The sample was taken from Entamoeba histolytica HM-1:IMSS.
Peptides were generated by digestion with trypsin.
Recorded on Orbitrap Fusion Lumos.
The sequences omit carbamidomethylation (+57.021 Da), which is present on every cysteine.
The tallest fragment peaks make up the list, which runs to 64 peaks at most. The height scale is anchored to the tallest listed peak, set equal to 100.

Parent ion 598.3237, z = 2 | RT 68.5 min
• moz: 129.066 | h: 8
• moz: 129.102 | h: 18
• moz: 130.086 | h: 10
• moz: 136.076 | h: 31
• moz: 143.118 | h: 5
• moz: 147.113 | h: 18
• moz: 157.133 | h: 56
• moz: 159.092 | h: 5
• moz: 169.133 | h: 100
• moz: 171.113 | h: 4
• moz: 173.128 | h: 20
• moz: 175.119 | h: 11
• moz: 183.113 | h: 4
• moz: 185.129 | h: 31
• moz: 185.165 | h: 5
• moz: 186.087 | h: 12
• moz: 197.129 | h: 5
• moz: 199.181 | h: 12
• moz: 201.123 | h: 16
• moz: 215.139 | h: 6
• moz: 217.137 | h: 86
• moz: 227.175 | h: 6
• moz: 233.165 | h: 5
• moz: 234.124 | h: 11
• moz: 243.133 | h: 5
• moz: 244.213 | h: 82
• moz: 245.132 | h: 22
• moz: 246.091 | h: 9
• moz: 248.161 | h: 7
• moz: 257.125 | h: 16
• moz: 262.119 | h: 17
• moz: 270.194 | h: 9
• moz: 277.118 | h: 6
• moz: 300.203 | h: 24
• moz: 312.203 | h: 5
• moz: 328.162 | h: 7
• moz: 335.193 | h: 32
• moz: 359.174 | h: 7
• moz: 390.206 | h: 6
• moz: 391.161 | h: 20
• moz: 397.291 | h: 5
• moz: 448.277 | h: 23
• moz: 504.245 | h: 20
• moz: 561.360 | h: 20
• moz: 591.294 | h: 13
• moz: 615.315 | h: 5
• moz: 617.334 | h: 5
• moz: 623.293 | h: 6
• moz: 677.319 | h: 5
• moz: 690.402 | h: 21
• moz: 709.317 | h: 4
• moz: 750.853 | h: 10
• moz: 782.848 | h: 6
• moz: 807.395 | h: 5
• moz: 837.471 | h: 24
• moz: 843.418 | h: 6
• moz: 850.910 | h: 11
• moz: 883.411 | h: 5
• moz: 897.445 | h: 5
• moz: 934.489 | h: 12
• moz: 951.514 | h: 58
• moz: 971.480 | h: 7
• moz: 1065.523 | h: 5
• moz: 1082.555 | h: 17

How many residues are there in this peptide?
10 residues long.

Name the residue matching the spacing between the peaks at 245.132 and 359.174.
The gap equals 114.042 and corresponds to asparagine (N), which has a residue mass of 114.043.

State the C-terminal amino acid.
That is lysine (K).

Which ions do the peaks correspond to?
217.137 → a2
951.514 → y8
335.193 → y3
837.471 → y7
448.277 → y4
245.132 → b2
690.402 → y6
504.245 → internal-NFEI
561.360 → y5
391.161 → internal-NFE
129.102 → y1-H2O
147.113 → y1
1082.555 → y9
934.489 → y8-NH3
130.086 → y1-NH3
359.174 → b3
248.161 → y2
1065.523 → y9-NH3

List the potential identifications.
1. LMNFEIISTK, probability 99%